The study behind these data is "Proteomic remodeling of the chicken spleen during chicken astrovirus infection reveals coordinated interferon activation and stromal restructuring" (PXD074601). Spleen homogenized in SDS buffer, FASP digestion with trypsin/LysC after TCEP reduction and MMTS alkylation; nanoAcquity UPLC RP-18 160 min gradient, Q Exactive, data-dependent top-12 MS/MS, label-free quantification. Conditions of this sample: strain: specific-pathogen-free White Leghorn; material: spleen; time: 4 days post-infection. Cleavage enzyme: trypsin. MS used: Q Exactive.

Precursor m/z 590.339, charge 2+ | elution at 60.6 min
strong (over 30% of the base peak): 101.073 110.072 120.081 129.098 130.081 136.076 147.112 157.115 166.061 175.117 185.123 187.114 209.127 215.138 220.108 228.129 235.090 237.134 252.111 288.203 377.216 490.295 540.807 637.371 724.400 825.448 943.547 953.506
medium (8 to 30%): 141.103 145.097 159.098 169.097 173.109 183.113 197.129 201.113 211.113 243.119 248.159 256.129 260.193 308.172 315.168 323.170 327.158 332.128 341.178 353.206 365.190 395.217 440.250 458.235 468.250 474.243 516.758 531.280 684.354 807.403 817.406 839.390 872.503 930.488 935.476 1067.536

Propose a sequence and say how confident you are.
VHALEEQLLK
ID confidence: 0.99
Other contenders: none

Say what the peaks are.
110.072 (Imm-H), 147.112 (y1), 237.134 (b2), 260.193 (y2), 308.172 (b3), 540.807 (y9++), 807.403 (b7), 872.503 (y7), 943.547 (y8)

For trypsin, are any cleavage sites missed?
Count: 0.

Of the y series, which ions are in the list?
y1, y2, y7, y8 and y9.